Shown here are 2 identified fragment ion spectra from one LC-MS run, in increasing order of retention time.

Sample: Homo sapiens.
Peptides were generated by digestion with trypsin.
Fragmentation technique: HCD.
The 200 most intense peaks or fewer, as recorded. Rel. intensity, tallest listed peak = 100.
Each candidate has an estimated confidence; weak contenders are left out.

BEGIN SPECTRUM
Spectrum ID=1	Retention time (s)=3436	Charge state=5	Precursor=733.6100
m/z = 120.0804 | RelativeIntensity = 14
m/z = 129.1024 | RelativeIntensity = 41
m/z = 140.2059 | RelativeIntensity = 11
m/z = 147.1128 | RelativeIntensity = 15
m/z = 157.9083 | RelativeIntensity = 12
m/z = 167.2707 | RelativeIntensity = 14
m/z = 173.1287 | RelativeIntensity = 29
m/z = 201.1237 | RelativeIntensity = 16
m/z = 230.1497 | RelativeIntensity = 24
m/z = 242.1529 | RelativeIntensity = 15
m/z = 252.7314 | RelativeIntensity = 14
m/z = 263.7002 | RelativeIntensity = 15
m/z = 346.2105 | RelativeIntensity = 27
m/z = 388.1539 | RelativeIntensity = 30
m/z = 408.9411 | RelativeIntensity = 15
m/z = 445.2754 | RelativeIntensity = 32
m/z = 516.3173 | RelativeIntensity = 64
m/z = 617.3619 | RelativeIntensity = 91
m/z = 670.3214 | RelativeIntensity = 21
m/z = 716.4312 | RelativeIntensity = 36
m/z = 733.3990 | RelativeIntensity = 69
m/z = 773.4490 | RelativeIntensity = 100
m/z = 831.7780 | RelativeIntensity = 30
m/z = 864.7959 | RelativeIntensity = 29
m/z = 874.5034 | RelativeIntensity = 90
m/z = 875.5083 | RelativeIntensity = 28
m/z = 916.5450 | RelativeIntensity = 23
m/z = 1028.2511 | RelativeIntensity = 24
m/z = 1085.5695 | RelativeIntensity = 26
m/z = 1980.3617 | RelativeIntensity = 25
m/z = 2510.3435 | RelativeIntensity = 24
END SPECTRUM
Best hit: TKEGVVHGVATVAEKTKEQVTNVGGAVVTGVTAVAQK selected as M+1 (confidence 90%)
Protein match: Alpha-synuclein (SNCA, P37840); Protein's organism: Homo sapiens; Neutral mass: 3663.014 Da (M+1 peak)
Fragment matches: 147.1128 = y1+, 346.2105 = y3+, 445.2754 = y4+, 516.3173 = y5+, 617.3619 = y6+, 716.4312 = y7+, 773.4490 = y8+, 874.5034 = y9+, 230.1497 = b2+, 129.1024 = y1-H2O+, 173.1287 = TV-CO internal, 201.1237 = TV internal, 875.5083 = y9+ iso1

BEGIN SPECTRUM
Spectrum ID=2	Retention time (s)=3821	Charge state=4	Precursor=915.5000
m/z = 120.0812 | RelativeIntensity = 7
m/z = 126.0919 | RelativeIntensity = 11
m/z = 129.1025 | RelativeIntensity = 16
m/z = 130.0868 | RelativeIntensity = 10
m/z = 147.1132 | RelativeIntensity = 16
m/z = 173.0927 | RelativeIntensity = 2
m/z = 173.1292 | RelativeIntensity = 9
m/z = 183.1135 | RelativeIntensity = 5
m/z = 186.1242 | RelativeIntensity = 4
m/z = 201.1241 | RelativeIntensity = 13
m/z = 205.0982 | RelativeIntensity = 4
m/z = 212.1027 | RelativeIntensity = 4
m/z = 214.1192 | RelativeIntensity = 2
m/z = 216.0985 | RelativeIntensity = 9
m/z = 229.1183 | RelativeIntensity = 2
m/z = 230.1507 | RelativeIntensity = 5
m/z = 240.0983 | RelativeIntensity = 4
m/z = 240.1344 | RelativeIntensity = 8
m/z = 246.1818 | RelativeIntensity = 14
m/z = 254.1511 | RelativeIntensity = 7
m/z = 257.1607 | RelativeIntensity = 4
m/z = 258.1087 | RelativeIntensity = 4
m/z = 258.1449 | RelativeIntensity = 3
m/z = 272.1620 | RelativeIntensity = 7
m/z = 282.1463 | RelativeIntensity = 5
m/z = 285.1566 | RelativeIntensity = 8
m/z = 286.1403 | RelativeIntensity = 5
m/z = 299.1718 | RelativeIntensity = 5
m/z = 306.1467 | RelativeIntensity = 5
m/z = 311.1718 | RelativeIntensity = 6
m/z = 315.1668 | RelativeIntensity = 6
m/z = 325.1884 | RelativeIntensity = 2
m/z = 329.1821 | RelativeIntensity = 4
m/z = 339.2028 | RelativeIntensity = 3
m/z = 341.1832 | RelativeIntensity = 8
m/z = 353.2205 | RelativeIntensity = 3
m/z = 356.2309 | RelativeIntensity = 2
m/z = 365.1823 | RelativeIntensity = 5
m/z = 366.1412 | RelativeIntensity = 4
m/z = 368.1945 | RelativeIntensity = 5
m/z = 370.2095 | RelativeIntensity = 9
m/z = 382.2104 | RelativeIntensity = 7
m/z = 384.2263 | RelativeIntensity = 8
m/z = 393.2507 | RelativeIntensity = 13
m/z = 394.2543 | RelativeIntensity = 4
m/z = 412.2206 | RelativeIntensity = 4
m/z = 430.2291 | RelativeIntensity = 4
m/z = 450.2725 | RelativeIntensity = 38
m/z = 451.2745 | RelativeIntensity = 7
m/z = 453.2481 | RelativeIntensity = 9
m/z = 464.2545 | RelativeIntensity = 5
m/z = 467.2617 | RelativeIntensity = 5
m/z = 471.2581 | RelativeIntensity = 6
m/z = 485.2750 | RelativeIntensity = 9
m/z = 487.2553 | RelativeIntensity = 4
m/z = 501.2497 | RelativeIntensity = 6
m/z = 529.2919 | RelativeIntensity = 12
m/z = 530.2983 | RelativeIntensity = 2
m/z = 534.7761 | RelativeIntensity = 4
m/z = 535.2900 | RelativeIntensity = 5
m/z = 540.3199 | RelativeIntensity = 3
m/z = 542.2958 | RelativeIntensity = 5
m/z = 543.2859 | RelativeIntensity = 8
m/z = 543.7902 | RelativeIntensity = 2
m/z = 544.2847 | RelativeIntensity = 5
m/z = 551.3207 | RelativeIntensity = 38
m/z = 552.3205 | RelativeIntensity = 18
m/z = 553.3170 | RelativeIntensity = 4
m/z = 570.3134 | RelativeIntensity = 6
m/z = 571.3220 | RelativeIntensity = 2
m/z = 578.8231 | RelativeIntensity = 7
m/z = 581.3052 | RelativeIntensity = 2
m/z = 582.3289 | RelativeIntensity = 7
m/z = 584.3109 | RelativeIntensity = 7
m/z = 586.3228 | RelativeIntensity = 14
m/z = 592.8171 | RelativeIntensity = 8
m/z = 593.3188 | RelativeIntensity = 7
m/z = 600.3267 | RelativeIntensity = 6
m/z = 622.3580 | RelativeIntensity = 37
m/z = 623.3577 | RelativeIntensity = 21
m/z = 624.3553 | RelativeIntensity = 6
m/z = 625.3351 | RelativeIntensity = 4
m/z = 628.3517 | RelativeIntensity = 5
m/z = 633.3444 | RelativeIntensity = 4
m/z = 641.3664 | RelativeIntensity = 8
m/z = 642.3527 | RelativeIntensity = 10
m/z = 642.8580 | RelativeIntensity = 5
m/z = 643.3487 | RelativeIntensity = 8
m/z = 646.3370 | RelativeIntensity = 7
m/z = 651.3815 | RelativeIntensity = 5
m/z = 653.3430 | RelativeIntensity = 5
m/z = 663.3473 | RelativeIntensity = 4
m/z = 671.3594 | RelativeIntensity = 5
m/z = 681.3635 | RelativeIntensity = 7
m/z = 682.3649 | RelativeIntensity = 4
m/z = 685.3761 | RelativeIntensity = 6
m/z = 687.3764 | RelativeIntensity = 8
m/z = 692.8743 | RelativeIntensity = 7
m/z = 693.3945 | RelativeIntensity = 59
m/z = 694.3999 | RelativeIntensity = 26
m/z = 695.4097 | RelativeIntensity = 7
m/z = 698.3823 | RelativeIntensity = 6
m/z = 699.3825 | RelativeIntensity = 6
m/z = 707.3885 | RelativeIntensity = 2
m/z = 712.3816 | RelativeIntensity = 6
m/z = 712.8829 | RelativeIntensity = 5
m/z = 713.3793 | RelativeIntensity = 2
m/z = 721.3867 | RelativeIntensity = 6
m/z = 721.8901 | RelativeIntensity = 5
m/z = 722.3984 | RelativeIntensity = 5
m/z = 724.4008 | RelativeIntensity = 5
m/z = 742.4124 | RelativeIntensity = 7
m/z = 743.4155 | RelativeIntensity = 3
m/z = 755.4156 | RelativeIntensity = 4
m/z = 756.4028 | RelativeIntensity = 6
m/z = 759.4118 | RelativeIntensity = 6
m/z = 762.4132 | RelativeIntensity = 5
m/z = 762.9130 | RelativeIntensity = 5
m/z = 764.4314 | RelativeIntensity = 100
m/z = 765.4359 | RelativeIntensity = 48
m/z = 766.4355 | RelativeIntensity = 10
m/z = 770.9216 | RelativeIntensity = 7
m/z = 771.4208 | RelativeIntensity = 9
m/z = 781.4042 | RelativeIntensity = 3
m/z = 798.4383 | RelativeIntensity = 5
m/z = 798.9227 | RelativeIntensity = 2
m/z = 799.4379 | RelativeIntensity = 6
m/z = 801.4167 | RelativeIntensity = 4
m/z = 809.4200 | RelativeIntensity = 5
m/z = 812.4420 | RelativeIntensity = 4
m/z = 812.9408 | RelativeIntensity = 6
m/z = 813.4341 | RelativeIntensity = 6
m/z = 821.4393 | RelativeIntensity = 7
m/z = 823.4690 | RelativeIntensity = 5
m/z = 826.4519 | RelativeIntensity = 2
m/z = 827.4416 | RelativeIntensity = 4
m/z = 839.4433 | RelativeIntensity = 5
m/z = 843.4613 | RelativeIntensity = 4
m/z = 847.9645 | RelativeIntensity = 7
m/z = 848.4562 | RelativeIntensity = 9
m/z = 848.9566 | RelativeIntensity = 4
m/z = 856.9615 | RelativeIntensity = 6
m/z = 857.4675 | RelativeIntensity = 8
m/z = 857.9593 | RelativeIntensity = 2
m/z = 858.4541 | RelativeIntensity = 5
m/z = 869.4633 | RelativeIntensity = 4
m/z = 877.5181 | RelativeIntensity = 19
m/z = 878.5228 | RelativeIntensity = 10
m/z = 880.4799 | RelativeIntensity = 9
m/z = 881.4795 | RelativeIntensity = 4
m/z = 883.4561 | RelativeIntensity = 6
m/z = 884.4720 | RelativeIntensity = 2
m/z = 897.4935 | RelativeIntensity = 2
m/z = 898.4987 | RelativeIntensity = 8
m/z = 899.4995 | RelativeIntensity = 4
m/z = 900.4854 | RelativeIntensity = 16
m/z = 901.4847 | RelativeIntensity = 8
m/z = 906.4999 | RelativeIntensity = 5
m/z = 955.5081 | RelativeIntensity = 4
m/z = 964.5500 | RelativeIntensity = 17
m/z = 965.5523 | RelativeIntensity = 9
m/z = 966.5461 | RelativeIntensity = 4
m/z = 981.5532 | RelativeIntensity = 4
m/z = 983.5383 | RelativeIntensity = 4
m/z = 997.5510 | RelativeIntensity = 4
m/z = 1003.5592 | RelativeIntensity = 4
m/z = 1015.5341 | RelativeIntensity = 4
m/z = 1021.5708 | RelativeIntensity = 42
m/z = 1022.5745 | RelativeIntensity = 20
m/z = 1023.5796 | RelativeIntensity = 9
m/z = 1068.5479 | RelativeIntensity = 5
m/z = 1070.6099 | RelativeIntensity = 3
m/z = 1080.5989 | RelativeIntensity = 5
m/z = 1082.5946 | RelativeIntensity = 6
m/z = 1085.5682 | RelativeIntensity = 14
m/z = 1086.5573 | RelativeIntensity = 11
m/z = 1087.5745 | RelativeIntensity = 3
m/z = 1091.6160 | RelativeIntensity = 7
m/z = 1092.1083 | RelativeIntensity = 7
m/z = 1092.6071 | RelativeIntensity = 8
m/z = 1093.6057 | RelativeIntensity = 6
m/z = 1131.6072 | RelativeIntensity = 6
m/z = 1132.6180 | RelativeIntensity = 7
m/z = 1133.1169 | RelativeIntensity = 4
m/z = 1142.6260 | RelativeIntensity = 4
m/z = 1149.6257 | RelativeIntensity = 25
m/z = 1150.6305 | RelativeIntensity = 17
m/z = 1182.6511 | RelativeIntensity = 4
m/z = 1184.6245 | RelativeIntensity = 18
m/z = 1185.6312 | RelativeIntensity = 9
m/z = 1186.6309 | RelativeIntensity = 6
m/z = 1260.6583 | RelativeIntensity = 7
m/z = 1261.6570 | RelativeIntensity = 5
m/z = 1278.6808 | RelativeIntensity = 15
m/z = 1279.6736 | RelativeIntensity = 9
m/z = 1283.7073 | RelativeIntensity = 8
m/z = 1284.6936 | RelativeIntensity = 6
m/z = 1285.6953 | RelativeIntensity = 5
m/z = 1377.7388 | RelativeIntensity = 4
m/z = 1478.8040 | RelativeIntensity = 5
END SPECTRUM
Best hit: TKEQVTNVGGAVVTGVTAVAQK[Acetyl]TVEGAGSIAAATGFVK (confidence 99%)
Protein match: Alpha-synuclein (SNCA, P37840); Protein's organism: Homo sapiens; Neutral mass: 3657.971 Da
Fragment matches: 147.1132 = y1+, 246.1818 = y2+, 393.2507 = y3+, 450.2725 = y4+, 551.3207 = y5+, 622.3580 = y6+, 693.3945 = y7+, 764.4314 = y8+, 877.5181 = y9+, 964.5500 = y10+, 1021.5708 = y11+, 1149.6257 = y13+, 1278.6808 = y14+, 1377.7388 = y15+, 1478.8040 = y16+, 230.1507 = b2+, 487.2553 = b4+, 586.3228 = b5+, 687.3764 = b6+, 801.4167 = b7+, 900.4854 = b8+, 1085.5682 = b11+, 543.2859 = b11++, 1184.6245 = b12+, 592.8171 = b12++, 1283.7073 = b13+, 642.3527 = b13++, 692.8743 = b14++, 721.3867 = b15++, 770.9216 = b16++, 821.4393 = b17++, 856.9615 = b18++, 906.4999 = b19++, 129.1025 = y1-H2O+, 130.0868 = y1-NH3+, 1003.5592 = y11-H2O+, 1131.6072 = y13-H2O+, 1260.6583 = y14-H2O+, 341.1832 = b3-H2O+, 883.4561 = b8-NH3+, 1068.5479 = b11-NH3+, 534.7761 = b11-NH3++, 584.3109 = b12-NH3++, 633.3444 = b13-H2O++, 712.3816 = b15-H2O++, 762.4132 = b16-NH3++, 812.4420 = b17-H2O++, 812.9408 = b17-NH3++, 847.9645 = b18-H2O++, 848.4562 = b18-NH3++, 897.4935 = b19-H2O++, 1082.5946 = b22-NH3++, 1182.6511 = b24-NH3++, 173.0927 = TA internal, 173.1292 = VT-CO internal, 183.1135 = VT-H2O internal, 186.1242 = NV-CO internal, 201.1241 = VT internal, 205.0982 = GF internal, 214.1192 = NV internal, 216.0985 = TN internal, 229.1183 = VE internal, 240.0983 = EQ-H2O internal, 240.1344 = KE-H2O internal, 254.1511 = K[Acetyl]T-H2O internal, 258.1087 = EQ internal, 258.1449 = KE internal, 272.1620 = K[Acetyl]T internal, 285.1566 = VGGA internal, 286.1403 = VEG internal, 299.1718 = QK[Acetyl] internal, 306.1467 = TGF internal, 311.1718 = QVT-H2O internal, 315.1668 = VTN internal, 329.1821 = QVT internal, 370.2095 = AQK[Acetyl] internal, 471.2581 = AQK[Acetyl]T internal, 485.2750 = KEQV internal, 120.0812 = imm F, 126.0919 = imm K(ac)-NH3, 394.2543 = y3+ iso1, 451.2745 = y4+ iso1, 543.7902 = b11++ iso1, 552.3205 = y5+ iso1, 593.3188 = b12++ iso1, 623.3577 = y6+ iso1, 624.3553 = y6+ iso2, 642.8580 = b13++ iso1, 694.3999 = y7+ iso1, 695.4097 = y7+ iso2, 712.8829 = b15-H2O++ iso1, 713.3793 = b15-H2O++ iso2, 721.8901 = b15++ iso1, 722.3984 = b15++ iso2, 762.9130 = b16-NH3++ iso1, 765.4359 = y8+ iso1, 766.4355 = y8+ iso2, 771.4208 = b16++ iso1, 848.9566 = b18-NH3++ iso1, 857.4675 = b18++ iso1, 878.5228 = y9+ iso1, 901.4847 = b8+ iso1, 965.5523 = y10+ iso1, 1022.5745 = y11+ iso1, 1023.5796 = y11+ iso2, 1132.6180 = y13-H2O+ iso1, 1150.6305 = y13+ iso1, 1185.6312 = b12+ iso1, 1186.6309 = b12+ iso2, 1261.6570 = y14-H2O+ iso1, 1279.6736 = y14+ iso1